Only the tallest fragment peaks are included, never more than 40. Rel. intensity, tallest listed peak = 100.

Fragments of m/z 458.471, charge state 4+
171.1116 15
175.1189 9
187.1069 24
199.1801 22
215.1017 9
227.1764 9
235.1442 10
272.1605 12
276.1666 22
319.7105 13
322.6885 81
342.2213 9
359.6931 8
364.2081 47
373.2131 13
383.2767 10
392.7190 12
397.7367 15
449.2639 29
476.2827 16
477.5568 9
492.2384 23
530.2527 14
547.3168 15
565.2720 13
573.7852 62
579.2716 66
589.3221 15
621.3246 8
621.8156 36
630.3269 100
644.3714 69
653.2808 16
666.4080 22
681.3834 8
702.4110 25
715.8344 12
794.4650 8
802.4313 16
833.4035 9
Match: LTWHAYPEDAENKEK, probability 0.90
Intensity explained: 6%
Backbone bonds with an ion: 4 of 14
Measured neutral mass: 1829.855 Da
What each peak is: 530.2527 = y9++, 715.8344 = y12++, 477.5568 = y12+++, 833.4035 = y7, 359.6931 = y6++

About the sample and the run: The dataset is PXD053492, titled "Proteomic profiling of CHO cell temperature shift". In terms of species, the sample is from Cricetulus griseus. The protease used was trypsin. Measured on Orbitrap Eclipse (HCD).